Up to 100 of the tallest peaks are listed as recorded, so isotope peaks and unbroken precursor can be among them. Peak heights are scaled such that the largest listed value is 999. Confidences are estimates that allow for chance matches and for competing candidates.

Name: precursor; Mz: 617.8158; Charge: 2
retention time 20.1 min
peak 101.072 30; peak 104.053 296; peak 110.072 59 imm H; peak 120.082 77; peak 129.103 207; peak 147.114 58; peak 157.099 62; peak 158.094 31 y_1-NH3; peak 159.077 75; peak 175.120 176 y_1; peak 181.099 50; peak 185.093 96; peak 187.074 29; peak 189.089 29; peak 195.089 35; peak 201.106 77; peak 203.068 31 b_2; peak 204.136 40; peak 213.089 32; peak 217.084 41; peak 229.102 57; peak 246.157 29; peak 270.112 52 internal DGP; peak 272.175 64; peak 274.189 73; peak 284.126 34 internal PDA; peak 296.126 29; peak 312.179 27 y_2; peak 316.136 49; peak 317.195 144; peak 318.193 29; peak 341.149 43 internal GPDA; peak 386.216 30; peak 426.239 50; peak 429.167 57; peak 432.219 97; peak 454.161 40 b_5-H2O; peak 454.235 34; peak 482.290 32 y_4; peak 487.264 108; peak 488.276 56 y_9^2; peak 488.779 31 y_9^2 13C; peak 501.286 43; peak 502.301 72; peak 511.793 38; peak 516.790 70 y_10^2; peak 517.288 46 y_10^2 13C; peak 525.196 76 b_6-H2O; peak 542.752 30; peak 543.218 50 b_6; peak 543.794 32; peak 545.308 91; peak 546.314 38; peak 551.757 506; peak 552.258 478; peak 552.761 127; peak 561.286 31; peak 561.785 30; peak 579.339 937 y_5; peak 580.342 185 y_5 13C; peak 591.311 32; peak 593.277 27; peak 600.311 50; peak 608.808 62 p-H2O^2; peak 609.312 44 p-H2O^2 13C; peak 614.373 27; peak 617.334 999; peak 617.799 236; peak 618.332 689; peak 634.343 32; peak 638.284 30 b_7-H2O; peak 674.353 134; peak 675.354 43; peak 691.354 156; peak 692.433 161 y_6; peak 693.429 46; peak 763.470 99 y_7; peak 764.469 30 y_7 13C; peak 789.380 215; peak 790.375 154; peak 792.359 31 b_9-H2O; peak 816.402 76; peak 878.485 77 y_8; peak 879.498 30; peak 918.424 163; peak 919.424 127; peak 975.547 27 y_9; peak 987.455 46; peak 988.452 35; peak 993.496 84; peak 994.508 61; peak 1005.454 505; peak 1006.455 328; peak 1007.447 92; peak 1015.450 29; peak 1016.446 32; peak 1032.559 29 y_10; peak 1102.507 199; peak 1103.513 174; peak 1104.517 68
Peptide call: SDGPDALPGLHR
Conf.: 0.99
Lower-ranked matches: none in contention
Formula: C52H83N17O18
Precursor error: +5.5 ppm
Explained intensity: 23%
Protein match: histidine kinase (C3Y92_18755, A0A4P6HPX3)
Residues: 392-403
Stretches of unproven order: S1-D2, G9-L10

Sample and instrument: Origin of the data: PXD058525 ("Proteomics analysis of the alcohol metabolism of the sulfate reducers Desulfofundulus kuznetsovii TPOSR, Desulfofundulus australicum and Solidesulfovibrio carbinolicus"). Sample details: material: cells; genotype: wild type; treatment: electron donor: methanol; dose: 20 mM; medium: sulfate basal medium with cobalt and vitamin B12; time: mid-exponential phase. Digestion of the proteins employed trypsin. Fragmentation was carried out by HCD, with Orbitrap Exploris 480 as the instrument.